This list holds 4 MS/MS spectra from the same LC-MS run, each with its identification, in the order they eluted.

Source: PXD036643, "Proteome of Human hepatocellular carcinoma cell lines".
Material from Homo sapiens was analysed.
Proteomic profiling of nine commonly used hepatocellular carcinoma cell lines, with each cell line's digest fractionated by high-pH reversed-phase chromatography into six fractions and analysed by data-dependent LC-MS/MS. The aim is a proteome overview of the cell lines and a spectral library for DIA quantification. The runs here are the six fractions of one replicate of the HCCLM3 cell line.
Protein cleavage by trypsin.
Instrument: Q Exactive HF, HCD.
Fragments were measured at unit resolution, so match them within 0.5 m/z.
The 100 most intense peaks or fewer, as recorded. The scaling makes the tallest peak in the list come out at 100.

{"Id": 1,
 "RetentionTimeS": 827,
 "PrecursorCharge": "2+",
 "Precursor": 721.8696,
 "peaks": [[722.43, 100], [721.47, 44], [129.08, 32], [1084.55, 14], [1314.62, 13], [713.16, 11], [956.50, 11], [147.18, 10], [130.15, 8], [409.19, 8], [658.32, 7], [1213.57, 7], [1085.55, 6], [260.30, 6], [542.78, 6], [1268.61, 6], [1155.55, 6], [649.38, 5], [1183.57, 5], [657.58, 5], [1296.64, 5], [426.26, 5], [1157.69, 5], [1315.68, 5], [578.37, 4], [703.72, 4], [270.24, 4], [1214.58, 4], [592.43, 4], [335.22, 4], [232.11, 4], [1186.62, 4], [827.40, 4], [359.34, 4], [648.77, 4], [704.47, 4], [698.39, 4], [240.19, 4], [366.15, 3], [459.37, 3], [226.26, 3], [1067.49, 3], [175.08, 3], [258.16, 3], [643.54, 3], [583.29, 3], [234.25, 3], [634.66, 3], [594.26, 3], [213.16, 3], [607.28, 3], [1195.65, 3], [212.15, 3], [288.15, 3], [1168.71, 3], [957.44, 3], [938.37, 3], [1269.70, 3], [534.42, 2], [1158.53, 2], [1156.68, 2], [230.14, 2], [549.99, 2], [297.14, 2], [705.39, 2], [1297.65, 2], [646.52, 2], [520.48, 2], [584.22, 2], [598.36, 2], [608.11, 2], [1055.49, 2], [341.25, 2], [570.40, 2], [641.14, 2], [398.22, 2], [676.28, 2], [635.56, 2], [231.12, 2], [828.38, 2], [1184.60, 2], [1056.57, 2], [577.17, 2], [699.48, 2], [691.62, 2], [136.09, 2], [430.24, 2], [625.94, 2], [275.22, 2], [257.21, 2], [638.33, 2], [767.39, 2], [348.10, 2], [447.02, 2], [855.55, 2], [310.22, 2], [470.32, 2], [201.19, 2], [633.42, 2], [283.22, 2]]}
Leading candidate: KTEKEESTEVLK + a sodium ion in place of a proton (+21.982 Da) (site open)
Match probability: 90%
Protein match: Calpastatin (CAST, P20810); Position in protein: 250-261; Measured neutral mass: 1441.725 Da
Assigned peaks: 147.18 y1 | 260.30 y2 | 698.39 y6 | 827.40 y7 | 956.50 y8 | 1084.55 y9 | 1213.57 y10 | 607.28 y10++ | 1314.62 y11 | 230.14 b2 | 1183.57 b10 | 592.43 b10++ | 1296.64 b11 | 129.08 y1-H2O | 594.26 y5-NH3 | 938.37 y8-H2O | 1195.65 y10-H2O | 212.15 b2-H2O | 213.16 b2-NH3 | 470.32 b4-NH3 | 598.36 b5-H2O | 459.37 a4 | 1155.55 a10 | 1268.61 a11 | 713.16 parent-H2O++ | 699.48 y6 13C | 828.38 y7 13C | 957.44 y8 13C | 1085.55 y9 13C | 1184.60 b10 13C | 1214.58 y10 13C | 1315.68 y11 13C

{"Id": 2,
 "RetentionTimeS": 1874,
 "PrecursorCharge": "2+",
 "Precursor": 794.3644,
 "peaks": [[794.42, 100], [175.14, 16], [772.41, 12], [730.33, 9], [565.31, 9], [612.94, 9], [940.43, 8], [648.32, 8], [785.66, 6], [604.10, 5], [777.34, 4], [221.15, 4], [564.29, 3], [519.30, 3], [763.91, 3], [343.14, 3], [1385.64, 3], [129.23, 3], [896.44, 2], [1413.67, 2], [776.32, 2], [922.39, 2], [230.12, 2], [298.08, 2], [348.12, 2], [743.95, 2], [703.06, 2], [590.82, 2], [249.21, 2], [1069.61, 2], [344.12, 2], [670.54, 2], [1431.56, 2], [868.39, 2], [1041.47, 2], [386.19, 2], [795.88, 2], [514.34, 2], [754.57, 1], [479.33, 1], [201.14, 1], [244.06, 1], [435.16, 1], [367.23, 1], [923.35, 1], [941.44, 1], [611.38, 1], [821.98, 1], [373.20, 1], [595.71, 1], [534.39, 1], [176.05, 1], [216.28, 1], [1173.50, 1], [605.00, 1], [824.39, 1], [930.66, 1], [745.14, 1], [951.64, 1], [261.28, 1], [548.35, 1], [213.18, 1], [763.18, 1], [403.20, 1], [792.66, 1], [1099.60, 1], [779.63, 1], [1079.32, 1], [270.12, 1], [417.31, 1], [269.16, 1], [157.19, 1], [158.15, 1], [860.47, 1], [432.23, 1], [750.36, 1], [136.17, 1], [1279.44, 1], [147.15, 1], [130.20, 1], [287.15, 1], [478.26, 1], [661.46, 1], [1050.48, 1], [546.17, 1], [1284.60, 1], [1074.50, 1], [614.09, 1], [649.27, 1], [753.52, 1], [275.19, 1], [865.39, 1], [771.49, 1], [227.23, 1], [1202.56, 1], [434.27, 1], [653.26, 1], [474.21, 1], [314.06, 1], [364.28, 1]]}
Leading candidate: TFDQLTPDESKER + a sodium ion in place of a proton (+21.982 Da) (site open)
Match probability: 90%
Protein match: Reticulocalbin-1 (RCN1, Q15293); Position in protein: 71-83; Measured neutral mass: 1586.714 Da
Assigned peaks: 175.14 y1 | 432.23 y3 | 519.30 y4 | 648.32 y5 | 860.47 y7 | 1074.50 y9 | 1202.56 y10 | 670.54 y11++ | 743.95 y12++ | 249.21 b2 | 386.19 b3 | 514.34 b4 | 940.43 b8 | 1069.61 b9 | 1284.60 b11 | 1413.67 b12 | 157.19 y1-H2O | 287.15 y2-NH3 | 373.20 y6-H2O++ | 922.39 b8-H2O | 221.15 a2 | 1041.47 a9 | 1385.64 a12 | 785.66 parent-H2O++ | 649.27 y5 13C | 941.44 b8 13C

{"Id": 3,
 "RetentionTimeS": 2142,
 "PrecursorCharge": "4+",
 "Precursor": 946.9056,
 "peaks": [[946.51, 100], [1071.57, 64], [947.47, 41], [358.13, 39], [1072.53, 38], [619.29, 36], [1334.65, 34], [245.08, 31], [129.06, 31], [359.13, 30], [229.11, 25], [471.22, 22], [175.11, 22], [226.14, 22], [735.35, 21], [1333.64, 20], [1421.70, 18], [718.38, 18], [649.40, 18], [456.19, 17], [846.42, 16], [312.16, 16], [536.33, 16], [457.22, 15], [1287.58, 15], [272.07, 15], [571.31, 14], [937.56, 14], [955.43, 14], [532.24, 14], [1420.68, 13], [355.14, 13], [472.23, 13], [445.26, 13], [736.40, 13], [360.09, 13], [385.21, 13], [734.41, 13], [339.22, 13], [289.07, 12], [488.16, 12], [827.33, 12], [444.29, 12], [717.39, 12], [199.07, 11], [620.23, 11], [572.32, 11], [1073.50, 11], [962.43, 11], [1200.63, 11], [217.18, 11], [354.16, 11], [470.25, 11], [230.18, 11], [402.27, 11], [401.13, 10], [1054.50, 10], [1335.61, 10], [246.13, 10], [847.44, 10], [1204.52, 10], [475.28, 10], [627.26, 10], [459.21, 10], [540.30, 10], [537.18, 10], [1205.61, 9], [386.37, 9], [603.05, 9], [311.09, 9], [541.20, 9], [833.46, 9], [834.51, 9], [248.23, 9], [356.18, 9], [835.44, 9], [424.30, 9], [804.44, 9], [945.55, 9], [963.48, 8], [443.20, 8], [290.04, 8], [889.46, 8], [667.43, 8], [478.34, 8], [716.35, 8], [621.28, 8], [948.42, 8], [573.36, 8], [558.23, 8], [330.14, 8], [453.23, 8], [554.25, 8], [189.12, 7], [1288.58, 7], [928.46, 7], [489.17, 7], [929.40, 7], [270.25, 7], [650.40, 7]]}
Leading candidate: EAKPQIC[Carbamidomethyl]QLSESSDSSDSESDSESEPQQVSGYHR selected as M+1
Match probability: 85%
Not ruled out: something else (15%)
Modified residues: carbamidomethylation on C7; Intensity explained: 26%; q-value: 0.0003; Protein match: U3 small nucleolar RNA-associated protein 25 homolog (UTP25, Q68CQ4); Position in protein: 41-74; Measured neutral mass: 3783.593 Da (M+1 peak)
Assigned peaks: 175.11 y1 | 312.16 y2 | 475.28 y3 | 532.24 y4 | 619.29 y5 | 718.38 y6 | 846.42 y7 | 1071.57 y9 | 1200.63 y10 | 1287.58 y11 | 554.25 b5 | 667.43 b6 | 827.33 b7 | 955.43 b8 | 478.34 b8++ | 1054.50 y9-NH3 | 649.40 b6-H2O | 536.33 y9++ or b5-H2O | 620.23 y5 13C | 847.44 y7 13C | 1072.53 y9 13C | 1288.58 y11 13C

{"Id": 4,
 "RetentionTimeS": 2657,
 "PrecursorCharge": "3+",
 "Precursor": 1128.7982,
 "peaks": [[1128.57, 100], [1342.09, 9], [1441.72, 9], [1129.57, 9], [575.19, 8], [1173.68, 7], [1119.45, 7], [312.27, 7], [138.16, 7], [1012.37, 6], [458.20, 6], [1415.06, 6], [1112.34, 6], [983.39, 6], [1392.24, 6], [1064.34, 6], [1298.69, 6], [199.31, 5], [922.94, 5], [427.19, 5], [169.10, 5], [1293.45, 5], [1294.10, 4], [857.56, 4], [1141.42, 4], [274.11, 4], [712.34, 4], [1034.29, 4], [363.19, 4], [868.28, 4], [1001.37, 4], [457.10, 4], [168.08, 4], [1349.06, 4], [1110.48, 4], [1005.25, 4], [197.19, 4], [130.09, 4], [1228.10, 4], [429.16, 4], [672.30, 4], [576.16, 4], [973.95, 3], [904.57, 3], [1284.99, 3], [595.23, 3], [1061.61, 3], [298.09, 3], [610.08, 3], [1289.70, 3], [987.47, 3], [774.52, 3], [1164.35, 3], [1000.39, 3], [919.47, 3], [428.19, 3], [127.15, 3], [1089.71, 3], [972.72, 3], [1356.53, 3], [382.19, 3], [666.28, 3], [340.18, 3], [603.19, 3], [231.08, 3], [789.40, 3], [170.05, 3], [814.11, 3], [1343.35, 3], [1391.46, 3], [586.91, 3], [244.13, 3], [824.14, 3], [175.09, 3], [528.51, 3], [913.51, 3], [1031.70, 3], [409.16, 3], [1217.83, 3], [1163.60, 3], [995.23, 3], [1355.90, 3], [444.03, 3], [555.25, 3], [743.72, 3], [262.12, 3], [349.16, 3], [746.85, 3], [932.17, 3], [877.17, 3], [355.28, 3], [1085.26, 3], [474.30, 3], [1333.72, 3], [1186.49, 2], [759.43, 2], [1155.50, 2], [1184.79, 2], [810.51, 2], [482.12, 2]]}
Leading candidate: VPTEENEMSSEADMEC[Carbamidomethyl]LNQRPPENPDTDK with a sodium ion in place of a proton (+21.982 Da); the site is not settled
Match probability: 90%
Protein match: Heat shock protein 105 kDa (HSPH1, Q92598); Position in protein: 501-529; Measured neutral mass: 3383.373 Da
Assigned peaks: 262.12 y2 | 363.19 y3 | 575.19 y5 | 1012.37 y9 | 972.72 y16++ | 1141.42 y19++ | 1184.79 y20++ | 1228.10 y21++ | 1293.45 y22++ | 1415.06 y24++ | 197.19 b2 | 298.09 b3 | 427.19 b4 | 244.13 y2-H2O | 409.16 b4-H2O | 169.10 a2 | 576.16 y5 13C